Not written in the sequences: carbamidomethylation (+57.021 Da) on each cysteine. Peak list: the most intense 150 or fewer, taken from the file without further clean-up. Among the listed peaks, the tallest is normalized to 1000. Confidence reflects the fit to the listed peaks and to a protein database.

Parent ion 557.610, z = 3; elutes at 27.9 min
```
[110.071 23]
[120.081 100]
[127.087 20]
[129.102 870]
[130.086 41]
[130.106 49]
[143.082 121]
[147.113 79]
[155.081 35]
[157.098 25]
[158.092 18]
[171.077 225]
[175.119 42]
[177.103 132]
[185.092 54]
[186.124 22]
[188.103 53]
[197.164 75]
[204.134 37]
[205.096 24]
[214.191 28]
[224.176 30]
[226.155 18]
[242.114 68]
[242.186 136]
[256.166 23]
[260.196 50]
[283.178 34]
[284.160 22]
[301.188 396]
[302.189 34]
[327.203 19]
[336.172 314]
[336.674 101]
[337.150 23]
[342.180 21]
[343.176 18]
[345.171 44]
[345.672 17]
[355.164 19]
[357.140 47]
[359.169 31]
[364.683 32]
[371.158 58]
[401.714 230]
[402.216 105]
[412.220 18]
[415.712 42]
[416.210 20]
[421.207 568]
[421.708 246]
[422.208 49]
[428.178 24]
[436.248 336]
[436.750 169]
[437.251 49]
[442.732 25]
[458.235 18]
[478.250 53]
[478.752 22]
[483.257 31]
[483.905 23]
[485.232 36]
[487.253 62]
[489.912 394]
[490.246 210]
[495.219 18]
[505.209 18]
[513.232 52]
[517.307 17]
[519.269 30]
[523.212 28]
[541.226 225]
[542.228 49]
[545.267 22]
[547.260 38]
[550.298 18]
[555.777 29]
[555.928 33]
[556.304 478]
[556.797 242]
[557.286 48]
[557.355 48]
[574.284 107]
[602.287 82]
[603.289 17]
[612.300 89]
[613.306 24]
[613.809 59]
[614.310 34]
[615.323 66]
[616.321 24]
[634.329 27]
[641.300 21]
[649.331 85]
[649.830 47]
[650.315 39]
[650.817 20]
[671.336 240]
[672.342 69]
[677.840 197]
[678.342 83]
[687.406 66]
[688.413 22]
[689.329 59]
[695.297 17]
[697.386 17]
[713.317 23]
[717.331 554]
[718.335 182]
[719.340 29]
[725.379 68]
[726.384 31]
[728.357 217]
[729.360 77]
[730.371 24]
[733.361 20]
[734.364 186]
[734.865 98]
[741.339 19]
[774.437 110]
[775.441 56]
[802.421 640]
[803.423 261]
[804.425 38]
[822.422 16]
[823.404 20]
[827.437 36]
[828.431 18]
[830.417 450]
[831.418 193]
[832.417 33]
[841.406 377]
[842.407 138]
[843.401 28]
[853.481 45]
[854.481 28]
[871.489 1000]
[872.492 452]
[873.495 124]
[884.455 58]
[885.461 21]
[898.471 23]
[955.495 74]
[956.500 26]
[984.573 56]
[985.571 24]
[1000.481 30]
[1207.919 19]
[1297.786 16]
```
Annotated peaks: 120.081 (imm F), 129.102 (y1-18), 130.086 (y1-17), 130.106 (y1-18+i), 147.113 (y1), 186.124 (y2-18), 204.134 (y2), 242.114 (int GPS), 283.178 (y3-18), 284.160 (y3-17), 301.188 (y3), 302.189 (y3+i), 336.172 (y7^2), 336.674 (y7^2+i), 343.176 (b3), 355.164 (int P[Oxidation]GPS), 359.169 (b7^2), 364.683 (y8^2), 371.158 (int PSGE), 412.220 (y4-18), 415.712 (b8^2), 416.210 (b8^2+i), 421.207 (y9^2), 421.708 (y9^2+i), 422.208 (y9^2+2i), 487.253 (y5), 519.269 (a5), 541.226 (int P[Oxidation]GPSGE), 542.228 (int P[Oxidation]GPSGE+i), 547.260 (b5), 574.284 (y6), 612.300 (b13-18^2), 671.336 (y7), 672.342 (y7+i), 717.331 (b7), 718.335 (b7+i), 719.340 (b7+2i), 728.357 (y8), 729.360 (y8+i), 734.364 (y15-17^2), 734.865 (y15-17^2+i), 802.421 (a8), 803.423 (a8+i), 804.425 (a8+2i), 830.417 (b8), 831.418 (b8+i), 832.417 (b8+2i), 841.406 (y9), 842.407 (y9+i), 1000.481 (b10)
Possible peptides:
#1 GERGFP[Oxidation]GLP[Oxidation]GPSGEPGK (likely)

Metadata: This sample is of Mus musculus origin. For digestion, trypsin was used. Note that the instrument was LTQ Orbitrap Velos.